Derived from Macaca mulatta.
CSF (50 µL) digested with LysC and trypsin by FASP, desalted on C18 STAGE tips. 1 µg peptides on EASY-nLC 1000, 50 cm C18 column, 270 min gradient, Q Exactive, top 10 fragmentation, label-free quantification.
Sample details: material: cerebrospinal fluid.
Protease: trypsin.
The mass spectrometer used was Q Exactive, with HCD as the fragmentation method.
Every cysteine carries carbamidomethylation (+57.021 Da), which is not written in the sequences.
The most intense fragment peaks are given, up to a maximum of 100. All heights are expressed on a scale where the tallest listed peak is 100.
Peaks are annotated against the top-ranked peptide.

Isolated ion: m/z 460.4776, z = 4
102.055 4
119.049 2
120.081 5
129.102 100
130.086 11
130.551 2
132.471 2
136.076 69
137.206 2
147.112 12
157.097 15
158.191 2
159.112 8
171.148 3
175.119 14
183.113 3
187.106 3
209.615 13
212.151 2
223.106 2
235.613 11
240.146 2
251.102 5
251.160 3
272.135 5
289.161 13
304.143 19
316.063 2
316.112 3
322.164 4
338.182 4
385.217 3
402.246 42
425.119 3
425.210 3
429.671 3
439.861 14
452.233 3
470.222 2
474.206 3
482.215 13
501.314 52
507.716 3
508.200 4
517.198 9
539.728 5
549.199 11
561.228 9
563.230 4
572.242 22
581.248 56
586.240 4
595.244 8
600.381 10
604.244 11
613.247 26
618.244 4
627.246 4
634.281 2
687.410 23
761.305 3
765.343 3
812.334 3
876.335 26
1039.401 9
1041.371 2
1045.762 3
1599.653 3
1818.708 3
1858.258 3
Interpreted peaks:
175.12  y1 +R
289.16  y2 +N
402.25  y3 +L
501.31  y4 +V
251.16  y4(2+)
600.38  y5 +V
687.41  y6 +S
304.14  b2 +RM[Oxidation]
561.23  b4 +PC
761.31  b6 +AE
876.34  b7 +D
1039.40  b8 +Y
272.14  y2-NH3
385.22  y3-NH3
240.15  b2-CH4SO
812.33  b7-CH4SO
316.11  AED internal
102.06  immonium E
136.08  immonium Y
Hits:
1. RM[Oxidation]PCAEDYLSVVLNR (0.99)
Modifications: oxidation on M2; Formula: C77H127N23O25S2; Monoisotopic mass: 1837.8815 Da; Precursor mass error: -0.1 ppm; Share of listed intensity explained: 41%; Bond coverage: 11 of 14; Neutral mass: 1837.881 Da